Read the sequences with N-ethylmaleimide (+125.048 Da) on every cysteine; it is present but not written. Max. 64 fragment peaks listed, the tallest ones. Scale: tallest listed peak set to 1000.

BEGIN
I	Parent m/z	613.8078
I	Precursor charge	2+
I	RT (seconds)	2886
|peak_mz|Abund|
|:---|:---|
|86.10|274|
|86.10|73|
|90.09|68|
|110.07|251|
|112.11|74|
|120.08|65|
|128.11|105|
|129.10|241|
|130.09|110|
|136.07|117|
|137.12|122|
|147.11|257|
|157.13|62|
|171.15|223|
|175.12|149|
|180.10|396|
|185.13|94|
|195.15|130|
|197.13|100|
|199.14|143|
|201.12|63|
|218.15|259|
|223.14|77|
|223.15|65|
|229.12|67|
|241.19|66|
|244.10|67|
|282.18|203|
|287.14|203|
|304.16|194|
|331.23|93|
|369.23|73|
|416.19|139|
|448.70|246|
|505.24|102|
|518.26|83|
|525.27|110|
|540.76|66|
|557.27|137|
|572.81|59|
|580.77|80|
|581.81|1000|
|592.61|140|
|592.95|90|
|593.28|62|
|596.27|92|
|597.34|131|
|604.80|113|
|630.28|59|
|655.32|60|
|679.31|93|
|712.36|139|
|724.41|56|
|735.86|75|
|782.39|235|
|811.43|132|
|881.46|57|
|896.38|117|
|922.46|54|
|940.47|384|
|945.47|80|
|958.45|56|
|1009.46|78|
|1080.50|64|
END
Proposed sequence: (+26)-LM(ox)EVDHEIAK [75%]
Ion assignments:
| m/z | ion |
|---|---|
| 147.11 | y1 |
| 218.15 | y2 |
| 331.23 | y3 |
| 597.34 | y5 |
| 712.36 | y6 |
| 811.43 | y7 |
| 940.47 | y8 |
| 287.14 | b2 |
| 416.19 | b3 |
| 630.28 | b5 |
| 896.38 | b7 |
| 448.70 | b7(2+) |
| 1009.46 | b8 |
| 505.24 | b8(2+) |
| 1080.50 | b9 |
| 540.76 | b9(2+) |
| 129.10 | y1-18 |
| 130.09 | y1-17 |
| 201.12 | y2-17 |
| 922.46 | y8-18 |
| 223.14 | b2-64 |
| 945.47 | b8-64 |
| 112.11 | a1 |
| 581.81 | p-64(2+) |
| 604.80 | p-18(2+) |
| 86.10 | immonium L/I |
| 110.07 | immonium H |

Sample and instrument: Derived from Drosophila melanogaster. The study asks how the E3 ubiquitin ligase Hakai contributes to the m6A mRNA methyltransferase complex in Drosophila S2R+ cells. Proteome analyses compared Hakai-depleted cells with lacZ dsRNA control cells using SILAC forward and reverse label swaps, and label-free proteomes were acquired for control knockdowns. Experimental condition: strain: S2R+; material: cells; silac mix: Hakai knockdown (heavy) vs lacZ control knockdown (light), forward. For digestion, trypsin was used. Data were collected with HCD fragmentation on Q Exactive Plus.